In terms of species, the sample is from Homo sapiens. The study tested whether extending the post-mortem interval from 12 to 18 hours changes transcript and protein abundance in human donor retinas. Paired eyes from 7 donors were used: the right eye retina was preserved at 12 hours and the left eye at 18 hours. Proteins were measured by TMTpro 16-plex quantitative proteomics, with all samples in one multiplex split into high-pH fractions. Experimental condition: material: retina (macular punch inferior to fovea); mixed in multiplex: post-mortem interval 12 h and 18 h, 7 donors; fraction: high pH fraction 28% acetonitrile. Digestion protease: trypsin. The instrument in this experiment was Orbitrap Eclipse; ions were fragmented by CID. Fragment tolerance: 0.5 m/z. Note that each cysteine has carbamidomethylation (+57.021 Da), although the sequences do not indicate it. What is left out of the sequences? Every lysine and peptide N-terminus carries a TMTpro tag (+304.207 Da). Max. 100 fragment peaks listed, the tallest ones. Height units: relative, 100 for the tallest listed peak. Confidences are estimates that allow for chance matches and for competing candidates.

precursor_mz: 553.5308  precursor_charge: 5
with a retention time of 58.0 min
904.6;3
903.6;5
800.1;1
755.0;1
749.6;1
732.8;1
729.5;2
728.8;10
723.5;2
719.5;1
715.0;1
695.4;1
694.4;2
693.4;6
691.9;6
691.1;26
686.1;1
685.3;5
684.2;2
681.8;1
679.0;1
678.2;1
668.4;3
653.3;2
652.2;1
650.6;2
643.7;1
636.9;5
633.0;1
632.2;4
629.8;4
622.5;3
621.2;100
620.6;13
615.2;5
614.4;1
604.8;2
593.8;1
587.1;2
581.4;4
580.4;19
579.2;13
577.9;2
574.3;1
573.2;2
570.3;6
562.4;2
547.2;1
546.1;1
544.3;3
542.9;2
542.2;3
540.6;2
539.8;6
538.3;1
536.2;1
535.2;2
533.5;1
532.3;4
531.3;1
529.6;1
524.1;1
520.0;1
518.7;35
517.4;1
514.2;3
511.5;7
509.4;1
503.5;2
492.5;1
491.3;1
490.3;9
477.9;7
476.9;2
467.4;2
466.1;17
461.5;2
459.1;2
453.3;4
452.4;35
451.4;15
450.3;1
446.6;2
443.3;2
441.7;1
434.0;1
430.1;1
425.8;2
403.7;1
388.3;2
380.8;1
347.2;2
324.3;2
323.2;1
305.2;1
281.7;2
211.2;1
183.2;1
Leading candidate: LKECCEKPLLEK
Confidence: secure, 99%
Calculated monoisotopic mass: 2762.6181 Da | Error: -0.2 ppm | Species: Homo sapiens | Precursor neutral mass: 2762.618 Da
Peak identities: 621.2 b7^3 | 452.4 y5^2 | 691.1 b9^3 | 580.4 y2 | 451.4 y1 | 728.8 b10^3 | 490.3 b3^2 | 693.4 y3 | 903.6 y5 | 581.4 y2 iso1 | 668.4 y6^2 | 904.6 y5 iso1 | 694.4 y3 iso1